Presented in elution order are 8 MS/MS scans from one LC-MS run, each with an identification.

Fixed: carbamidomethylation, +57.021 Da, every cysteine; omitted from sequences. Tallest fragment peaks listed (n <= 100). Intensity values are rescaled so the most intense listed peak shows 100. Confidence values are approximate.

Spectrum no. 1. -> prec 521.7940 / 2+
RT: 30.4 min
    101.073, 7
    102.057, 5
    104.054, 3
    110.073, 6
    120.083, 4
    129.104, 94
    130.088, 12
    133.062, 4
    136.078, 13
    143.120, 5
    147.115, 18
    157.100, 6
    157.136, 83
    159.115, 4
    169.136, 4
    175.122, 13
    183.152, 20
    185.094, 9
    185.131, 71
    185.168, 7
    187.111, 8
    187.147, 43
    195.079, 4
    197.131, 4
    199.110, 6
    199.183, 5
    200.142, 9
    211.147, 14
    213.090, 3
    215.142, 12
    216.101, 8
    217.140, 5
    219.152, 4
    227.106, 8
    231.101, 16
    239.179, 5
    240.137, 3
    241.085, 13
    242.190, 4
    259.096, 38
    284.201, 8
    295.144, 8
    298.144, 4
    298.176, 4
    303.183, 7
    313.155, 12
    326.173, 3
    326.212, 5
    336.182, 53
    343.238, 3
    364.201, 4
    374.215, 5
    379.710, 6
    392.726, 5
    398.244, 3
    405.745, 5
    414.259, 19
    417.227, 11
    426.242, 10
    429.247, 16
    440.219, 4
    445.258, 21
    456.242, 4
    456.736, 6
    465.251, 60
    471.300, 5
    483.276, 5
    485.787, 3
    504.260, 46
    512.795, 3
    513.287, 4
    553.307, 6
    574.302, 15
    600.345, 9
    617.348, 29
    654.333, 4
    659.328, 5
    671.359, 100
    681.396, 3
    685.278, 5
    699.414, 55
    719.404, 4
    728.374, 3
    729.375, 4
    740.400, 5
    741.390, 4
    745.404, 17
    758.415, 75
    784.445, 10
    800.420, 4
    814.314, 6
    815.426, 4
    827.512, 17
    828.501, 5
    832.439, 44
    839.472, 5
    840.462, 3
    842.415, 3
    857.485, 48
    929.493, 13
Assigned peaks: y1 +R 175.12 | y2 +Q 303.18 | y4 +GG 417.23 | y5 +S 504.26 | y6 +I 617.35 | y7 +Q 745.40 | y8 +S 832.44 | y9 +P 929.49 | y9²⁺ 465.25 | b2 +LP 211.15 | b4 +SQ 426.24 | b8 740.40 | y7-NH3 728.37 | y7-H2O²⁺ 364.20 | y9-H2O²⁺ 456.24 | y9-NH3²⁺ 456.74 | a2 183.15 | a4 398.24 | internal PSQ-H2O 295.14 | internal PSQ 313.16 | imm Q 101.07
Peptide call: LPSQISGGQR
Est. probability: 99%
Other candidates: none close
Modifications: none
Calculated monoisotopic mass: 1041.5567 Da
Species: Brochothrix thermosphacta

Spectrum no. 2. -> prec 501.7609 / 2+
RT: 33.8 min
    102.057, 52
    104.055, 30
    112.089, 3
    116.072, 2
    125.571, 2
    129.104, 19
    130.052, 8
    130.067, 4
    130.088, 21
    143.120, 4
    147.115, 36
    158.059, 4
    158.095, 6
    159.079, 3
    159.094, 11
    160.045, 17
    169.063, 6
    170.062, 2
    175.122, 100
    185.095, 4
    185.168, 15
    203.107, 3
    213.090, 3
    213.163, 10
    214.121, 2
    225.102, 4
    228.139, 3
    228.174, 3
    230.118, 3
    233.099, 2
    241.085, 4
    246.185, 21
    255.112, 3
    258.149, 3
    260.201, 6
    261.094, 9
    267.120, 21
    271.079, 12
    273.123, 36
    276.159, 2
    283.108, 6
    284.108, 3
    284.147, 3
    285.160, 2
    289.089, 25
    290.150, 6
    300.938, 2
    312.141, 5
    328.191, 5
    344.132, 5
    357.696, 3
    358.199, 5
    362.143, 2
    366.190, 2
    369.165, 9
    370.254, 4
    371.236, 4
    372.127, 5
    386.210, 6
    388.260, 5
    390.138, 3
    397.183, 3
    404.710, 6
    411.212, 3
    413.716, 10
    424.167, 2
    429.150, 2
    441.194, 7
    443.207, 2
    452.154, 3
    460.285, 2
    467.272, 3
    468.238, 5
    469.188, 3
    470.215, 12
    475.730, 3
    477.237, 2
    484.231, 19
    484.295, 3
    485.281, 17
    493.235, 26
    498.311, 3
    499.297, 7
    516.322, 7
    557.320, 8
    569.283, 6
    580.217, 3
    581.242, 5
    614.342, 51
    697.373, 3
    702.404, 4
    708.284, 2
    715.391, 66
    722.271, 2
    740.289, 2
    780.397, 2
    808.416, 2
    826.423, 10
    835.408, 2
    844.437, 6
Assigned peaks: y1 +K 147.12 | y2 +I 260.20 | y3 +Q 388.26 | y4 +Q 516.32 | y5 +W 702.40 | y1-H2O 129.10 | y1-NH3 130.09 | y3-NH3 371.24 | y4-H2O 498.31 | y4-NH3 499.30 | b2-H2O 169.06 | b3-H2O 283.11 | b4-H2O 469.19 | a1 102.06 | a2 159.08 | a3 273.12 | imm W 159.09
Peptide call: EGNWQQIK
Est. probability: 99%
Other candidates: none close
Modifications: none
Calculated monoisotopic mass: 1001.4930 Da

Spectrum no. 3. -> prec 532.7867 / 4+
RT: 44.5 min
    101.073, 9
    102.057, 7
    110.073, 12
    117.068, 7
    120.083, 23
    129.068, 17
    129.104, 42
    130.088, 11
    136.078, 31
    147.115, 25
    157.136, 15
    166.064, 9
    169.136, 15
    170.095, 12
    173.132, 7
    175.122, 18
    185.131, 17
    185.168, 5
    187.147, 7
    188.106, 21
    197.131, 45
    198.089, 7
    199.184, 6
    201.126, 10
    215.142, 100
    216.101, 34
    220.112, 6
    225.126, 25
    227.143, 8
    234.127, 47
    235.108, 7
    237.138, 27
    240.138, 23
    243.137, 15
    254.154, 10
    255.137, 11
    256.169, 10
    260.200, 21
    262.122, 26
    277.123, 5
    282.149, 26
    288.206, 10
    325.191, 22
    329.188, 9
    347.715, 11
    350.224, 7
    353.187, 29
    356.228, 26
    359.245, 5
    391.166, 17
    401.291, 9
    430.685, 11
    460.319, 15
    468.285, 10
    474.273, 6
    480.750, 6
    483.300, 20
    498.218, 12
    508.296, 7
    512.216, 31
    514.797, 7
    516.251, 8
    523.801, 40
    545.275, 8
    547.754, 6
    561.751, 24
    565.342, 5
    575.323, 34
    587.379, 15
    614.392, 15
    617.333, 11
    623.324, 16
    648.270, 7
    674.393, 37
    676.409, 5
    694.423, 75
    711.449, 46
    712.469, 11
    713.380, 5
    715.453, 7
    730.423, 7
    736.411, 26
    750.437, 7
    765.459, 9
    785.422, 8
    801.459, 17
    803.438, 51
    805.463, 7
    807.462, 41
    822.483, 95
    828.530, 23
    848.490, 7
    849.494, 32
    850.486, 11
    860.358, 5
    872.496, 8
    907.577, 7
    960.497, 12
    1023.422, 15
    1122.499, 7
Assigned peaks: y1 +K 147.12 | y4 +TIV 460.32 | y6 +PG 614.39 | y7 +P 711.45 | y7²⁺ 356.23 | y9 +PV 907.58 | b7 648.27 | b9 +PD 860.36 | b9²⁺ 430.69 | b10 +Y 1023.42 | b10²⁺ 512.22 | b11 +V 1122.50 | b11²⁺ 561.75 | y1-H2O 129.10 | y1-NH3 130.09 | y7-NH3 694.42 | y7-NH3²⁺ 347.72 | internal PPGT 353.19 | internal PGTIV 468.29 | internal PPGTIV 565.34 | imm H 110.07 | imm Y 136.08
Peptide call: GMHGHGAPDYVVPVPPGTIVK
Est. probability: 90%
Other candidates: none close
Modifications: none
Calculated monoisotopic mass: 2127.0935 Da

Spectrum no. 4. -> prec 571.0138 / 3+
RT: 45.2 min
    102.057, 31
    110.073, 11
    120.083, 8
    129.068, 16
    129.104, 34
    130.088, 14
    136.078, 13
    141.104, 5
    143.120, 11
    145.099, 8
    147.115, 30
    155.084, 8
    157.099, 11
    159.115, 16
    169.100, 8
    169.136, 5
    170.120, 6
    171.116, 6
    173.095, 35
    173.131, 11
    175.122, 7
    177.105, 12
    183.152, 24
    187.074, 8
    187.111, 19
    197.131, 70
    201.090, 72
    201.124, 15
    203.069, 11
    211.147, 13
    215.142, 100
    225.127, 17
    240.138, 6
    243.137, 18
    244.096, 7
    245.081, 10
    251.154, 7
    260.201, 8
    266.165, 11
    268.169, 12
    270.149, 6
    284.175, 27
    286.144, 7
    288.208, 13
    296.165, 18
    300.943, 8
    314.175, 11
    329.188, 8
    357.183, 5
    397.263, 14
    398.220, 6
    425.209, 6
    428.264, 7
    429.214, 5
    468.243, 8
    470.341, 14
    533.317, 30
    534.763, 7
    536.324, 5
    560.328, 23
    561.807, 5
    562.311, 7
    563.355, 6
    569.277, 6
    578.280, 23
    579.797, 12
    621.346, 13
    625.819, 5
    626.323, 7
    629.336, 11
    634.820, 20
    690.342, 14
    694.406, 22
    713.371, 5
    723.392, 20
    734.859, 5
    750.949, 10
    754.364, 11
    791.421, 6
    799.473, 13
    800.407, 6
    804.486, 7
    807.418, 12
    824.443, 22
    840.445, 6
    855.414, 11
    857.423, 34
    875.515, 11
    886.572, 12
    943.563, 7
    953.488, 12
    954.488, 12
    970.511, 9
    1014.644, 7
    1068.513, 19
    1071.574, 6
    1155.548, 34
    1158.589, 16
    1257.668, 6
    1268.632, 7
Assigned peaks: y1 +K 147.12 | y2 +I 260.20 | y4 +PL 470.34 | y9 943.56 | y10²⁺ +K 536.32 | y13²⁺ +TNT 694.41 | y14²⁺ +I 750.95 | y15²⁺ +P 799.47 | y15³⁺ 533.32 | b2 +IP 211.15 | b12²⁺ 621.35 | y1-H2O 129.10 | y1-NH3 130.09 | a2 183.15 | imm E 102.06
Peptide call: IPITNTKGESSIPLIK
Est. probability: 90%
Other candidates: none close
Modifications: none
Calculated monoisotopic mass: 1709.9927 Da
Probable second peptide in the scan: EIAELSDETYYLHK/3 at m/z 570.95, with b2 243.14 | y2 284.18 | b3 314.18 | y3 397.26 | y4 560.33 | y5 723.39 | y6 824.44 | y7 953.49 | y8 1068.51 | y9 1155.55 | y10 1268.63

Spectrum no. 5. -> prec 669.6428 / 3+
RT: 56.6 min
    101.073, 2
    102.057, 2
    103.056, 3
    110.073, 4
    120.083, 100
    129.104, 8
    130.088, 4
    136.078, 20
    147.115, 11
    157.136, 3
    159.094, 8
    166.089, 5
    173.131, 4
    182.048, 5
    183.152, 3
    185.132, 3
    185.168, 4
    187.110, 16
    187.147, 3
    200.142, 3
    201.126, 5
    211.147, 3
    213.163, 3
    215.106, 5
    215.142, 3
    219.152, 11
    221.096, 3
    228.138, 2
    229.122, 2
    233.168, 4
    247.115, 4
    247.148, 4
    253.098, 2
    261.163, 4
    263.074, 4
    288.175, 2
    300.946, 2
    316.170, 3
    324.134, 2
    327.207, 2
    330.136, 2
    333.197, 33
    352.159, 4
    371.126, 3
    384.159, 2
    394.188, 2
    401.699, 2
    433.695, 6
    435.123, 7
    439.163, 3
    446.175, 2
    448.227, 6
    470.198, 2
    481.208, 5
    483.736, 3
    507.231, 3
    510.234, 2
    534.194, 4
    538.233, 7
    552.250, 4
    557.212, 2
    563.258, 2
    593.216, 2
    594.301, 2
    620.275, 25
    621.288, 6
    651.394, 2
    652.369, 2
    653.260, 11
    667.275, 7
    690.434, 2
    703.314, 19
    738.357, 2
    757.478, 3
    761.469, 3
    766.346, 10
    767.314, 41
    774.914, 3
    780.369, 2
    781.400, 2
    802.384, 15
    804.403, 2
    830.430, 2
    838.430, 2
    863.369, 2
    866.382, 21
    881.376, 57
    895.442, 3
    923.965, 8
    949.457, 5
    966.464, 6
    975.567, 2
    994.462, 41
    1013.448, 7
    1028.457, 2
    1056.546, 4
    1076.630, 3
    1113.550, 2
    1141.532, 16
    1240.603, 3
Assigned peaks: y1 +K 147.12 | y2 +W 333.20 | y3 +D 448.23 | y4 +D 563.26 | y5 +G 620.28 | y6 +M(ox) 767.31 | y6²⁺ 384.16 | y7 +V 866.38 | y7²⁺ 433.70 | y8 +F 1013.45 | y8²⁺ 507.23 | y10²⁺ +DI 621.29 | b2 +DV 215.11 | b3 +D 330.14 | b5 +AH 538.23 | b6 +D 653.26 | b7 +I 766.35 | b8 +D 881.38 | b9 +I 994.46 | b10 +F 1141.53 | b11 +V 1240.60 | y1-H2O 129.10 | y1-NH3 130.09 | y2-NH3 316.17 | y6-CH4SO 703.31 | y6-CH4SO²⁺ 352.16 | y7-CH4SO 802.38 | y8-CH4SO 949.46 | b8-H2O 863.37 | a2 187.11 | a7 738.36 | a9 966.46 | internal DI-CO 201.13 | internal FV-CO 219.15 | internal DI 229.12 | internal IF-CO 233.17 | internal VM(ox) 247.12 | internal FV 247.15 | internal HD 253.10 | internal IF 261.16 | internal DAH 324.13 | internal FVM(ox) 394.19 | internal M(ox)GDD 435.12 | internal DAHD 439.16 | internal HDID 481.21 | imm H 110.07 | imm F 120.08 | imm W 159.09
Peptide call: DVDAHDIDIFVM(ox)GDDWK
Est. probability: 99%
Other candidates: none close
Modifications: oxidation on M12
Calculated monoisotopic mass: 2005.8728 Da
Species: Brochothrix thermosphacta

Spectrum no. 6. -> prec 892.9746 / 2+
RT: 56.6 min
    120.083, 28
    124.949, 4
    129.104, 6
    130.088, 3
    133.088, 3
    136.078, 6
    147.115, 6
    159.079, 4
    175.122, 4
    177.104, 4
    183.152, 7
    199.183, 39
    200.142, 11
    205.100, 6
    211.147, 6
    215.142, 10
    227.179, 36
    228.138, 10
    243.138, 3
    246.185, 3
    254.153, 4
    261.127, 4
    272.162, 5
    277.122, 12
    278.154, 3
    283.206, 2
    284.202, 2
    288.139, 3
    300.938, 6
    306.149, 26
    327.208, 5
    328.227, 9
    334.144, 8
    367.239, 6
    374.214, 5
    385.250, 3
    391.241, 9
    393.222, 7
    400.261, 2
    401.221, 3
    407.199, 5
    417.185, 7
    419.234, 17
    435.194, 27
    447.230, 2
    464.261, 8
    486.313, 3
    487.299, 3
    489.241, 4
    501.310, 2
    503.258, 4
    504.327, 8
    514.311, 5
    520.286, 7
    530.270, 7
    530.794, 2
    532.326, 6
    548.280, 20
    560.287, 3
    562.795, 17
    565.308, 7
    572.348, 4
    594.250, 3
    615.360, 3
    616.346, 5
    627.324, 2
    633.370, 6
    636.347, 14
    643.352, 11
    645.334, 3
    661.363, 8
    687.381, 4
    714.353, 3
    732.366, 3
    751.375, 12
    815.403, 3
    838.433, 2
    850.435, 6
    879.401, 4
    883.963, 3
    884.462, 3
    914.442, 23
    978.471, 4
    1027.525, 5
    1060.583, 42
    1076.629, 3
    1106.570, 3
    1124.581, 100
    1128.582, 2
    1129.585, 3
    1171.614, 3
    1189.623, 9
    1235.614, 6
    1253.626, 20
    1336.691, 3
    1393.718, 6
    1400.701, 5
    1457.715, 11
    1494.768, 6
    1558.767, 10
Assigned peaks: y1 +K 147.12 | y2 +V 246.19 | y3 +M(ox) 393.22 | y4 +A 464.26 | y5 +T 565.31 | y6 +A 636.35 | y7 +D 751.38 | y8 +Y 914.44 | y9 +I 1027.53 | y10 +P 1124.58 | y10²⁺ 562.80 | y11 +E 1253.63 | y12 +F 1400.70 | y13 +G 1457.72 | y14 +T 1558.77 | b2 +IL 227.18 | b3 +T 328.23 | b4 +G 385.25 | b5 +F 532.33 | b6 +E 661.36 | y1-H2O 129.10 | y1-NH3 130.09 | y4-CH4SO 400.26 | y4-NH3 447.23 | y5-CH4SO 501.31 | y5-NH3 548.28 | y6-CH4SO 572.35 | y7-CH4SO 687.38 | y10-CH4SO 1060.58 | y10-H2O 1106.57 | y10-CH4SO²⁺ 530.79 | y11-CH4SO 1189.62 | y11-H2O 1235.61 | y12-CH4SO 1336.69 | y13-CH4SO 1393.72 | y14-CH4SO 1494.77 | b4-H2O 367.24 | b5-H2O 514.31 | b6-H2O 643.35 | a2 199.18 | a5 504.33 | a6 633.37 | prec-H2O²⁺ 883.96 | prec-NH3²⁺ 884.46 | internal TG 159.08 | internal GF-CO 177.10 | internal PI-CO 183.15 | internal GF 205.10 | internal PI 211.15 | internal LT 215.14 | internal LTG-H2O 254.15 | internal LTG 272.16 | internal FE 277.12 | internal TGF-H2O 288.14 | internal TGF 306.15 | internal GFE 334.14 | internal PIY 374.21 | internal LTGF 419.23 | internal TGFE 435.19 | internal PIYD 489.24 | internal EPIY 503.26 | imm F 120.08 | imm Y 136.08
Peptide call: ILTGFEPIYDATAM(ox)VK
Est. probability: 99%
Other candidates: none close
Modifications: oxidation on M14
Calculated monoisotopic mass: 1783.9066 Da
Species: Brochothrix thermosphacta

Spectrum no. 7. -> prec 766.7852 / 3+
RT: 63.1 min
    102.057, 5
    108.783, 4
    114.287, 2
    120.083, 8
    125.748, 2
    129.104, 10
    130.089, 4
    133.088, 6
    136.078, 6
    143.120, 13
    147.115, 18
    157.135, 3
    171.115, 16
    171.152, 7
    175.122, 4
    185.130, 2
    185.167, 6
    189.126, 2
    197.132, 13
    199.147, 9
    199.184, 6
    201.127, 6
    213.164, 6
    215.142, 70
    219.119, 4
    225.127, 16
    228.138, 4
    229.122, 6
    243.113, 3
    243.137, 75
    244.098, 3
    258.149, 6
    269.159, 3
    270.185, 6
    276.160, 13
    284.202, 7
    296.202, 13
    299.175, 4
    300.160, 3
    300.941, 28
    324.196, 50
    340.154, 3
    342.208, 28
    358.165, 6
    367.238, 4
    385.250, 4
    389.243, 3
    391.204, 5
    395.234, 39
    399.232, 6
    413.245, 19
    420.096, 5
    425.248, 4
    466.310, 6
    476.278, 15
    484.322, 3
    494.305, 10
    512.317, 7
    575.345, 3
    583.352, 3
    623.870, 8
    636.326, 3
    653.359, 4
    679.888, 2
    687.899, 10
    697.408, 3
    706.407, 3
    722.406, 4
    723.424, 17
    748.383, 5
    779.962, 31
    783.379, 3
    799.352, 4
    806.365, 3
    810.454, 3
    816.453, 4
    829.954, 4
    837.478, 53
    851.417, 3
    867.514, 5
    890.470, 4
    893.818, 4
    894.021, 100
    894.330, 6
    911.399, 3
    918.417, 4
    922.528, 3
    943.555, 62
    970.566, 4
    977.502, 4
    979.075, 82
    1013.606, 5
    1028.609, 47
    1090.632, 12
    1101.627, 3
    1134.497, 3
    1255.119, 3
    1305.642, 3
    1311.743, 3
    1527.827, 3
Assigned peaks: y1 +K 147.12 | y2 +E 276.16 | y3 +L 389.24 | y4 +S 476.28 | y5 +V 575.35 | y10 1090.63 | y11²⁺ +R 623.87 | y12²⁺ +Q 687.90 | y13²⁺ +A 723.42 | y14²⁺ +L 779.96 | y15²⁺ +D 837.48 | y16²⁺ +L 894.02 | y17²⁺ +V 943.56 | y18²⁺ +A 979.08 | y19²⁺ +V 1028.61 | b2 +EL 243.14 | b3 +V 342.21 | b4 +A 413.25 | b5 +V 512.32 | y1-H2O 129.10 | y1-NH3 130.09 | y2-H2O 258.15 | y18-NH3²⁺ 970.57 | b2-H2O 225.13 | b3-H2O 324.20 | b4-H2O 395.23 | b5-H2O 494.31 | a1 102.06 | a2 215.14 | a4 385.25 | a5 484.32 | internal VA-CO 143.12 | internal LA-CO 157.14 | internal VA 171.12 | internal LA 185.13 | internal LV-CO 185.17 | internal LS 201.13 | internal LV 213.16 | internal LD 229.12 | internal VAV 270.19 | internal LVA 284.20 | internal DLA 300.16 | internal AVLD 399.23 | imm F 120.08
Peptide call: ELVAVLDLAQRPALSFVSLEK
Est. probability: 99%
Other candidates: none close
Modifications: none
Calculated monoisotopic mass: 2297.2995 Da
Species: Brochothrix thermosphacta

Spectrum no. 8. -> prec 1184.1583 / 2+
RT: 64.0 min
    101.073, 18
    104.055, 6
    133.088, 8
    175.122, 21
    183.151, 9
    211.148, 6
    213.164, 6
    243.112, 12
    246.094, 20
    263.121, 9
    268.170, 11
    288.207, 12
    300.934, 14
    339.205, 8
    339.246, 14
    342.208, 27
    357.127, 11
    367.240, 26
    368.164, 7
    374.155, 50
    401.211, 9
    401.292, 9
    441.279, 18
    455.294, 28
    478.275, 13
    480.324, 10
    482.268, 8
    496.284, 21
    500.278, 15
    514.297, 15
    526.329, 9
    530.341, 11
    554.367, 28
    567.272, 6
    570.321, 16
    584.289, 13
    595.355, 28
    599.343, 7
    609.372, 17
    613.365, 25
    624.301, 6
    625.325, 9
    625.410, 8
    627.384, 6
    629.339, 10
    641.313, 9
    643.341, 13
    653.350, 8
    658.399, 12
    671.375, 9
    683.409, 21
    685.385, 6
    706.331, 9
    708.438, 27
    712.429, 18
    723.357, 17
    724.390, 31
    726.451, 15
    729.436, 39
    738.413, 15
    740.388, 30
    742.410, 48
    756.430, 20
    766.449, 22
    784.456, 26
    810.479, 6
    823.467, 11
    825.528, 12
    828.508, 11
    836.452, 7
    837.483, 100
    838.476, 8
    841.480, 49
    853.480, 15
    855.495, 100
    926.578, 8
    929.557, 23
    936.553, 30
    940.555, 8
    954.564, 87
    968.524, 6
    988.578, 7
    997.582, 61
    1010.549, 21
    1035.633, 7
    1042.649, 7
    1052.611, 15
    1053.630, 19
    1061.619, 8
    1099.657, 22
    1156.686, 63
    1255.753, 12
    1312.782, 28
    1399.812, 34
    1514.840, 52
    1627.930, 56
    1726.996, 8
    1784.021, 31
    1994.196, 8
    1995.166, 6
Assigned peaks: y1 +R 175.12 | y2 +L 288.21 | y3 +I 401.29 | y4 +E 530.34 | y5 +Q 658.40 | y6 +A 729.44 | y7 +V 828.51 | y8 +T 929.56 | y9 +L 1042.65 | y10 +G 1099.66 | y11 +G 1156.69 | y12 +V 1255.75 | y13 +G 1312.78 | y14 +S 1399.81 | y15 +D 1514.84 | y16 +I 1627.93 | y17 +V 1727.00 | y18 +G 1784.02 | y20²⁺ +PI 997.58 | y21²⁺ +Q 1061.62 | b2 +MN 246.09 | b3 +Q 374.16 | b5 +PI 584.29 | b6 +G 641.31 | b7 +V 740.39 | b8 +I 853.48 | y17-NH3²⁺ 855.50 | y20-H2O²⁺ 988.58 | y21-H2O²⁺ 1052.61 | b3-NH3 357.13 | b5-NH3 567.27 | b7-NH3 723.36 | b8-NH3 836.45 | internal PIG 268.17 | internal QPI 339.21 | internal PIGV 367.24 | internal PIGVI 480.32 | internal PIGVID 595.36 | imm Q 101.07 | imm M 104.06
Peptide call: MNQPIGVIDSGVGGLTVAQEILR
Est. probability: 99%
Other candidates: none close
Modifications: none
Calculated monoisotopic mass: 2366.2628 Da

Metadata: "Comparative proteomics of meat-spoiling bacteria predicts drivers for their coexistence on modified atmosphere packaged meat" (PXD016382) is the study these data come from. Sample conditions: material: bacterial cells; medium: meat simulation medium; time: exponential growth phase. Cleaved with trypsin. Instrument used: Q Exactive HF-X. Fragmentation used: HCD.